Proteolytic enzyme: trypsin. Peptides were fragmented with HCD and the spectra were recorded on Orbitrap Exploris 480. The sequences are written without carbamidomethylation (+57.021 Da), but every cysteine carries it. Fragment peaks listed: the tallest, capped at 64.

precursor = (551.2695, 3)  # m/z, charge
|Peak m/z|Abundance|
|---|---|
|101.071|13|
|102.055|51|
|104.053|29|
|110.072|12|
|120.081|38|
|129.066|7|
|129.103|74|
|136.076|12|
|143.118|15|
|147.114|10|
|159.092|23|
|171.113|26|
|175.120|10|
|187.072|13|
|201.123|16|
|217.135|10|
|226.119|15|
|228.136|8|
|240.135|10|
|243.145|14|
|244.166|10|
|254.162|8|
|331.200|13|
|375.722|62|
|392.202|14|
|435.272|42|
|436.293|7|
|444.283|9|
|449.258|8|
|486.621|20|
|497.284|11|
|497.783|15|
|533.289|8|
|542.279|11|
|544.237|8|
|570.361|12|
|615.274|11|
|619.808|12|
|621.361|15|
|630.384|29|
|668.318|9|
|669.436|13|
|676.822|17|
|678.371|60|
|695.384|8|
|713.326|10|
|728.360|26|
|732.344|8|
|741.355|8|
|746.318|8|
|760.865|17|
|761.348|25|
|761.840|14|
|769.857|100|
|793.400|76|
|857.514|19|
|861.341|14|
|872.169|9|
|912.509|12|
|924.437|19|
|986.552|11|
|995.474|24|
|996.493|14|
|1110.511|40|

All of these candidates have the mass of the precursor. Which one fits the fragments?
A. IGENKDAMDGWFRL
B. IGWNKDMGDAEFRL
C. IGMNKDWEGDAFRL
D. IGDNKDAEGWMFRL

Option A: IGENKDAMDGWFRL. b and y ions with a match: 14 for A, 5 for B, 5 for C and 5 for D.

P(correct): 0.99
Identified fragments:
102.055: immonium E
104.053: immonium M
120.081: immonium F
143.118: a2
159.092: immonium W
171.113: b2
187.072: internal GE
243.145: internal NK
435.272: y3
619.808: y10^2
621.361: y4
668.318: y11-NH3^2
676.822: y11^2
678.371: y5
728.360: b7
732.344: y12-H2O^2
741.355: y12^2
760.865: b13^2
761.348: y13-NH3^2
769.857: y13^2
793.400: y6
924.437: y7
995.474: y8
1110.511: y9